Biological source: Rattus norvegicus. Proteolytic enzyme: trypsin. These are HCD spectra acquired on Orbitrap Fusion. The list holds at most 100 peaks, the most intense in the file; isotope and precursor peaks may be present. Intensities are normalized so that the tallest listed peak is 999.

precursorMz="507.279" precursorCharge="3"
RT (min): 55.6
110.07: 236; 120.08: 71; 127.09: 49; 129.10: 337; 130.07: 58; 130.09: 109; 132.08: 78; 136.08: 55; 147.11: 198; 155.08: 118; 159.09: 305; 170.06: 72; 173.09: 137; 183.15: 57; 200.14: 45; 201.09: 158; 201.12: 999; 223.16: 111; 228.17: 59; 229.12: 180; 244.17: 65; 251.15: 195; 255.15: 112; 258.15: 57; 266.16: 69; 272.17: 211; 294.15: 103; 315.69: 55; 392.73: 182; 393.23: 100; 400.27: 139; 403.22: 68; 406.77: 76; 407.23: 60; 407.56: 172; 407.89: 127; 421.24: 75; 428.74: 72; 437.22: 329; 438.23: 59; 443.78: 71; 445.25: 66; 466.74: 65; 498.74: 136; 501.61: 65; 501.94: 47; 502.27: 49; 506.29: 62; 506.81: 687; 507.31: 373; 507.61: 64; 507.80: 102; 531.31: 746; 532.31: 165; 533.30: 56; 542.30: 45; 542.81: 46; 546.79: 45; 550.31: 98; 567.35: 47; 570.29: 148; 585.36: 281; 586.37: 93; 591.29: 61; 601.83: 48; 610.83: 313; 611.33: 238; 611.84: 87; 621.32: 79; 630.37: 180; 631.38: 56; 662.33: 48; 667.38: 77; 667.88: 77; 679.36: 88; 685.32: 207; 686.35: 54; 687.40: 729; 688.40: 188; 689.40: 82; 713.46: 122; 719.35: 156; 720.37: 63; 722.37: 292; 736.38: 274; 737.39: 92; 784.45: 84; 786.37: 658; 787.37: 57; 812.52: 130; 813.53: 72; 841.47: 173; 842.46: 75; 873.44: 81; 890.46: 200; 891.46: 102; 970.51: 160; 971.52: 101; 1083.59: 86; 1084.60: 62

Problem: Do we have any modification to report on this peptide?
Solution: Nope.

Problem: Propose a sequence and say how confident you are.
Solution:
- WLHLEGPGVMRPK, firm, 99%

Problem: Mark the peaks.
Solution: 110.07 Imm-H | 127.09 internal-GP-CO | 129.10 y1-H2O | 130.09 y1-NH3 | 147.11 y1 | 155.08 internal-GP | 159.09 Imm-W | 223.16 internal-LH-CO | 244.17 y2 | 251.15 internal-LH | 266.16 y4++ | 272.17 a2 | 315.69 y5++ | 392.73 y7++ | 393.23 y7++ M+1 | 400.27 y3 | 407.56 y11+++ | 407.89 y11+++ M+1 | 421.24 y8++ | 437.22 b3 | 438.23 b3 M+1 | 445.25 y12+++ | 501.61 prec-NH3+++ | 501.94 prec-NH3+++ M+1 | 502.27 prec-NH3+++ M+2 | 531.31 y4 | 532.31 y4 M+1 | 533.30 y10-H2O++ | 542.30 y10++ | 542.81 y10++ M+1 | 550.31 b4 | 601.83 y11-H2O++ | 610.83 y11++ | 611.33 y11++ M+1 | 611.84 y11++ M+2 | 630.37 y5 | 631.38 y5 M+1 | 667.38 y12++ | 667.88 y12++ M+1 | 679.36 b5 | 687.40 y6 | 688.40 y6 M+1 | 736.38 b6 | 784.45 y7 | 841.47 y8 | 890.46 b8 | 891.46 b8 M+1 | 970.51 y9 | 971.52 y9 M+1 | 1083.59 y10 | 1084.60 y10 M+1